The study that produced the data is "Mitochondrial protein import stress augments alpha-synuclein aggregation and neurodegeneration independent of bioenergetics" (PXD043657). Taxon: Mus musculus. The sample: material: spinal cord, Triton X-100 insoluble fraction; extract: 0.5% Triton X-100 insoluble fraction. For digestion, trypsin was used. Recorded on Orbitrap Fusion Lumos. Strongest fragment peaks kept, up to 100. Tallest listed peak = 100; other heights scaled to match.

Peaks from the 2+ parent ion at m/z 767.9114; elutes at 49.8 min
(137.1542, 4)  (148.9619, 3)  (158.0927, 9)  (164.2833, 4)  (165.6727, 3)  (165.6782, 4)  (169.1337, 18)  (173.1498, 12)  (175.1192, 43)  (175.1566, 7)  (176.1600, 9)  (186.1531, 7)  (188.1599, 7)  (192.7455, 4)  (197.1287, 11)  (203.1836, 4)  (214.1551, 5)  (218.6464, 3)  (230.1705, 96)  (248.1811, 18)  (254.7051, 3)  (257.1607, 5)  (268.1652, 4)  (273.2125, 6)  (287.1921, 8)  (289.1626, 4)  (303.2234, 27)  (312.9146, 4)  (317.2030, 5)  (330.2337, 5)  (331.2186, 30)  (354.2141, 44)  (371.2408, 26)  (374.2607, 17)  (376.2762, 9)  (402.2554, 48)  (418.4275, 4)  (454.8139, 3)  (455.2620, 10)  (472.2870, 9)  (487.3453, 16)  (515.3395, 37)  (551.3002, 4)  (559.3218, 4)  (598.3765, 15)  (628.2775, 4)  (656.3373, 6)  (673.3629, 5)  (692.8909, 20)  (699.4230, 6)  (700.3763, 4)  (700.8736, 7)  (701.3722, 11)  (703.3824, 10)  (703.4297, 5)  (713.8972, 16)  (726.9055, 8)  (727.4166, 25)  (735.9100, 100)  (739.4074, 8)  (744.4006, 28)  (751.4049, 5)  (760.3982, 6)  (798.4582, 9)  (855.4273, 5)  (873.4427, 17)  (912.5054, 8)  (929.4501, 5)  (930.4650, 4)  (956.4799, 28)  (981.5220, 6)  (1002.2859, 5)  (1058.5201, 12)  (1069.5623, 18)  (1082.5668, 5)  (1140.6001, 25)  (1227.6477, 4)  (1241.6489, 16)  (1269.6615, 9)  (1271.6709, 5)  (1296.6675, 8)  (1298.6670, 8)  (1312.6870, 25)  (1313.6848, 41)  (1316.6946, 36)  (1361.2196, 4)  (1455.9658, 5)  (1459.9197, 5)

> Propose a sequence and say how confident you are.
{"[TMT6plex]-TALM[Oxidation]EANSTPVR": 0.99}

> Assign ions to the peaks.
175.1192: y1; 371.2408: y3; 472.2870: y4; 559.3218: y5; 673.3629: y6; 744.4006: y7; 873.4427: y8; 331.2186: b1; 402.2554: b2; 515.3395: b3; 158.0927: y1-NH3; 257.1607: y2-NH3; 354.2141: y3-NH3; 455.2620: y4-NH3; 656.3373: y6-NH3; 855.4273: y8-H2O; 956.4799: y9-CH4SO; 1069.5623: y10-CH4SO; 1140.6001: y11-CH4SO; 598.3765: b4-CH4SO; 727.4166: b5-CH4SO; 798.4582: b6-CH4SO; 912.5054: b7-CH4SO; 303.2234: a1; 374.2607: a2; 487.3453: a3; 735.9100: prec-CH4SO²⁺; 230.1705: whole tag

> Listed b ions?
b1, b2 and b3.

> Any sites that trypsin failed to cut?
No site was missed.

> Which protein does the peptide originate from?
Isoform 2 of Pleckstrin homology domain-containing family B member 1 (Plekhb1, Q9QYE9-2), residues 121 to 132.